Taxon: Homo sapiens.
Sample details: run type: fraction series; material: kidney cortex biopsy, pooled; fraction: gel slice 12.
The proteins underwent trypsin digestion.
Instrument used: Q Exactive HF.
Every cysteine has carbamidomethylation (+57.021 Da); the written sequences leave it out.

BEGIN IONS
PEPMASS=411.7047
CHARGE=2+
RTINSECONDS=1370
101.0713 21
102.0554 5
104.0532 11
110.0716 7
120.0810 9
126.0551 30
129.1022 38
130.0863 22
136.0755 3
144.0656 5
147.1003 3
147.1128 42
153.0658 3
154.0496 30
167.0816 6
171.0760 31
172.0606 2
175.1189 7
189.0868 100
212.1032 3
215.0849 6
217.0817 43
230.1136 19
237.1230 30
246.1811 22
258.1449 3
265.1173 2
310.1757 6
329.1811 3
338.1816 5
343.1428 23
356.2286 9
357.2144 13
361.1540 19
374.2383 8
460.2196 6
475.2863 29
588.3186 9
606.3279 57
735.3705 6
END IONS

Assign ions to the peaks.
ion	m/z
y1+	147.1128
y2+	246.1811
y3+	374.2383
y4+	475.2863
y5+	606.3279
y6+	735.3705
b2+	217.0817
y1-H2O+	129.1022
y1-NH3+	130.0863
y3-H2O+	356.2286
y3-NH3+	357.2144
y5-H2O+	588.3186
a2+	189.0868
int(TQ-H2O)	212.1032
int(TQ)	230.1136
int(TQV)	329.1811
int(MTQ-H2O)	343.1428
int(MTQ)	361.1540
int(MTQV)	460.2196
Q immonium	101.0713
E immonium	102.0554
M immonium	104.0532

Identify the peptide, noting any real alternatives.
SEMTQVK [99%]

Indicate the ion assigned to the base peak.
m/z 189.0868 is a2+: the first 2 residues (SE), charge 1+, minus CO.

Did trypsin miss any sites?
No.

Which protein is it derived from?
Sulfite oxidase, mitochondrial (SUOX, P51687), residues 270 to 276.